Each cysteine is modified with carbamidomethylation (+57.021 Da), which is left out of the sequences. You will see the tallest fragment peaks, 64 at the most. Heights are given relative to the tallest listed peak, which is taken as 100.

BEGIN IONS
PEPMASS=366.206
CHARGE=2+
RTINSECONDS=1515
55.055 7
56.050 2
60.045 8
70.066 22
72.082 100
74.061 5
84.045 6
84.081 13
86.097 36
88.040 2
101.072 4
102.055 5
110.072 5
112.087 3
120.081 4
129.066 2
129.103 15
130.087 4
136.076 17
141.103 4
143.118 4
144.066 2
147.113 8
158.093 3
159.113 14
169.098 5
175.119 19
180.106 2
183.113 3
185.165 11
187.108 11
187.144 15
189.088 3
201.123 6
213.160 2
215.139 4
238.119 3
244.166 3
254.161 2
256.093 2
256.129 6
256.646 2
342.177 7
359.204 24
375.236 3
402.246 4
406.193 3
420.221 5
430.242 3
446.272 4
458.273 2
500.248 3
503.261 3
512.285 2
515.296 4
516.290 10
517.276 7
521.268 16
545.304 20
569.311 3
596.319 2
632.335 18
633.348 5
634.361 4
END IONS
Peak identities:
60.05	imm(S)
70.07	imm(P)
72.08	imm(V)
112.09	imm(R-NH3)
158.09	y1-NH3
159.11	a2
169.10	b2-H2O
175.12	y1
187.11	b2
256.13	b3-H2O
342.18	y3-NH3
359.20	y3
458.27	y4
545.30	y5
632.34	y6
Leading candidate: VSSVPSR (very strong)
PTMs: none
Explained intensity: 48%
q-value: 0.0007
From protein: Plakophilin-4 (Pkp4, Q68FH0)
Organism: Mus musculus
Observed mass: 730.397 Da

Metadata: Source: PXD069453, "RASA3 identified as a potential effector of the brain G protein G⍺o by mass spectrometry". Organism: Mus musculus. Recorded for this sample: material: whole brain lysate immunoprecipitate; treatment: anti-Gαo IP, GTPγS; dose: 100 µM nucleotide; extract: gel plug in-gel tryptic digest. Digestion protease: trypsin. The peptides were measured on Q Exactive Plus.